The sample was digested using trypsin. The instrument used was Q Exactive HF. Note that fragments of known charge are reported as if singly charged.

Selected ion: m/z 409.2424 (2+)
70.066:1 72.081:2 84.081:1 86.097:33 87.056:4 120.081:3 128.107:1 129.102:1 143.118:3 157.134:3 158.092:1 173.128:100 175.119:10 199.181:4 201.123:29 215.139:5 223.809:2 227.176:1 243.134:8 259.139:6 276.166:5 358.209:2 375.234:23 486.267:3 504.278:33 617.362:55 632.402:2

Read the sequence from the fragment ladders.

Precursor m/z = 409.2424, charge = 2+, neutral mass = 816.470 Da.

y series, reading in from the C-terminus, initial value water plus a proton (19.018):
y1 175.119: +156.101 = R
y2 276.166: +101.047 = T
y3 375.234: +99.068 = V
y4 504.278: +129.044 = E
y5 617.362: +113.084 = L/I
The last y ion falls 200.12 short of MH+, which corresponds to a gap (could be L/I + S, or T + V, in either order)

Sequence with mass gaps: <200.12>LEVTR. I and L are not distinguished.

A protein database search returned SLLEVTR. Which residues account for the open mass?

SL weighs 200.116, for the gap of 200.12.
Calculated mass 816.471 Da; observed 816.470 Da.

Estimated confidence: 99%
Annotation: 173.13 is a2, 617.36 is y5, 504.28 is y4, 86.10 is L/I immonium, 201.12 is b2, 375.23 is y3, 175.12 is y1, 243.13 is internal-LE, 259.14 is y2-NH3, 215.14 is internal-LE-CO, 276.17 is y2, 199.18 is internal-LL-CO, 486.27 is y4-H2O, 358.21 is y3-NH3, 72.08 is V immonium, 158.09 is y1-NH3, 227.18 is internal-LL